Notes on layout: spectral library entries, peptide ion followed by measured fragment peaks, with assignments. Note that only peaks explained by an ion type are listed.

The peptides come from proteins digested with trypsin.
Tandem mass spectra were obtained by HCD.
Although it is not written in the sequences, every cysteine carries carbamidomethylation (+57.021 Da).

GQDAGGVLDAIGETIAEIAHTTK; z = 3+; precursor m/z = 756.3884
[157.133:20] <internal-AI-CO>
[159.076:38] <internal-DA-CO>
[169.060:68] <b2-NH3>
[185.128:15] <internal-AI>
[185.164:12] <internal-VL-CO>
[186.087:85] <b2>
[187.071:50] <internal-DA>
[187.143:18] <internal-TI-CO>
[197.128:10] <internal-TI-H2O>
[201.123:13] <internal-LD-CO>
[209.104:9] <internal-AH>
[213.159:14] <internal-VL>
[214.118:27] <internal-GGV>
[215.139:13] <internal-TI>
[229.117:36] <internal-LD>
[239.113:19] <internal-HT>
[244.092:28] <internal-QD>
[270.108:19] <internal-GET-H2O>
[283.103:11] <b3-H2O>
[284.087:47] <b3-NH3>
[285.155:19] <internal-AGGV>
[288.118:12] <internal-GET>
[300.155:47] <internal-LDA>
[301.114:100] <b3>
[328.185:12] <internal-VLD>
[349.207:23] <y3>
[355.124:16] <b4-NH3>
[357.175:12] <internal-DAIG>
[412.143:9] <b5-NH3>
[468.255:26] <y4-H2O>
[486.267:43] <y4>
[539.295:9] <y5-H2O>
[557.304:39] <y5>
[670.386:25] <y6>
[799.427:19] <y7>
[870.465:50] <y8>
[983.550:17] <y9>
[1084.595:25] <y10>
[1252.650:14] <y12-H2O>
[1253.650:14] <y12-H2O iso1>
[1270.661:72] <y12>
[1383.747:16] <y13>
[1569.805:13] <y15>
Match confidence: 99%

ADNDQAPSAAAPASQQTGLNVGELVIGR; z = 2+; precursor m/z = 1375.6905
[200.103:5] <internal-QA>
[212.102:5] <internal-QT-H2O>
[230.076:13] <internal-DN>
[230.113:6] <internal-QT>
[232.140:27] <y2>
[238.118:18] <internal-APS-H2O>
[244.092:7] <internal-DQ>
[256.128:21] <internal-APS>
[301.114:6] <b3>
[315.129:5] <internal-DQA>
[327.164:27] <internal-APSA>
[345.105:6] <internal-DND>
[345.223:23] <y3>
[358.135:11] <internal-NDQ>
[398.125:6] <b4-H2O>
[398.205:12] <internal-PSAAA>
[416.140:13] <b4>
[429.174:8] <internal-NDQA>
[444.293:12] <y4>
[526.194:5] <b5-H2O>
[527.177:8] <b5-NH3>
[544.199:8] <b5>
[557.375:20] <y5>
[597.228:8] <b6-H2O>
[598.213:9] <b6-NH3>
[615.235:9] <b6>
[743.438:23] <y7>
[956.549:16] <y9>
[1126.655:14] <y11>
[1227.698:15] <y12>
[1338.736:6] <y13-NH3>
[1355.747:8] <y13>
[1570.835:13] <y15>
[1641.899:7] <y16>
[1720.925:9] <y17-H2O>
[1721.904:11] <y17-NH3>
[1738.938:100] <y17>
[1792.964:5] <y18-NH3>
[1809.981:27] <y18>
[1881.004:18] <y19>
[2119.110:7] <y22-NH3>
[2136.138:36] <y22>
Match confidence: 99%

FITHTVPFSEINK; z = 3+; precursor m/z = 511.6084
[110.071:36] <H immonium>
[120.081:100] <F immonium>
[129.102:31] <y1-H2O>
[130.086:9] <y1-NH3>
[147.113:9] <y1>
[189.087:7] <internal-SE-CO>
[197.128:4] <internal-VP>
[199.071:2] <internal-SE-H2O>
[211.120:5] <internal-TH-CO>
[215.139:3] <internal-IT>
[217.080:14] <internal-SE>
[217.098:4] <internal-FS-H2O>
[217.133:22] <internal-PF-CO>
[221.103:15] <internal-TH-H2O>
[228.134:3] <internal-IN>
[233.164:16] <a2>
[235.105:3] <internal-FS>
[239.113:33] <internal-TH>
[243.147:3] <b2-H2O>
[244.128:9] <y2-NH3>
[245.128:11] <internal-PF>
[261.156:26] <b2>
[314.150:5] <internal-PFS-H2O>
[322.150:14] <internal-THT-H2O>
[330.165:3] <internal-SEI>
[332.160:7] <internal-PFS>
[340.159:8] <internal-THT>
[346.139:6] <internal-FSE-H2O>
[364.149:4] <internal-FSE>
[374.239:5] <y3>
[435.235:3] <internal-HTVP>
[461.202:8] <internal-PFSE>
[471.272:3] <a4>
[499.263:3] <b4>
[582.301:7] <b5-H2O>
[590.314:5] <y5>
[600.312:4] <b5>
[681.367:2] <b6-H2O>
[737.380:3] <y6>
[834.429:2] <y7>
Match confidence: 99%